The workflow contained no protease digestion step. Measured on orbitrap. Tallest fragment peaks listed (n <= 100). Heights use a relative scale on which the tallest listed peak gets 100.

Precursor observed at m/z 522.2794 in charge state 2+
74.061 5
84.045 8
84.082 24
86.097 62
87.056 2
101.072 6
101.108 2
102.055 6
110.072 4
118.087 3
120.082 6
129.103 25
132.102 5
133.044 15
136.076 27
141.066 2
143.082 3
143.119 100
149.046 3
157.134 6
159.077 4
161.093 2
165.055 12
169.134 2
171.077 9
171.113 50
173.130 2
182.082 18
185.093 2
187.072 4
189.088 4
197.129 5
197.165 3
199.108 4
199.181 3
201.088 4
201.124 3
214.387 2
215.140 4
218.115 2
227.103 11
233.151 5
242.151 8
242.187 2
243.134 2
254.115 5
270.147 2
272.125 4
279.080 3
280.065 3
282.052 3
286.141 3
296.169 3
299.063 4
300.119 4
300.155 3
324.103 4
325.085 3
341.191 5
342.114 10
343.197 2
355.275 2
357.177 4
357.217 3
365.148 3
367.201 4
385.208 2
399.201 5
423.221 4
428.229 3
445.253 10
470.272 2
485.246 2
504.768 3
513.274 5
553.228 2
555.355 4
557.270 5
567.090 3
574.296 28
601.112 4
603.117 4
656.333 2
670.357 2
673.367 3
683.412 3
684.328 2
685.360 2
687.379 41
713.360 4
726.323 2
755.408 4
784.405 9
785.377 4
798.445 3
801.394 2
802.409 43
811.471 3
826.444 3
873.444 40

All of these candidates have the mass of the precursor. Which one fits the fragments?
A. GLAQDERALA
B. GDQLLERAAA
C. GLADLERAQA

C (GLADLERAQA).

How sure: near certain, 99%
Peaks accounted for:
218.115  y(2)
445.253  y(4)
574.296  y(5)
687.379  y(6)
802.409  y(7)
873.444  y(8)
171.113  b(2)
242.151  b(3)
357.177  b(4)
755.408  b(7)
826.444  b(8)
201.088  y(2)-17
272.125  y(3)-17
428.229  y(4)-17
557.270  y(5)-17
670.357  y(6)-17
785.377  y(7)-17
143.119  a(2)
798.445  a(8)
513.274  prec-18^2
159.077  int(AD-28)
187.072  int(AD)
215.140  int(LE-28)
243.134  int(LE)
300.155  int(LAD)
470.272  int(LERA)
485.246  int(ERAQ)
84.045  imm E-18
86.097  imm L/I
101.072  imm Q
102.055  imm E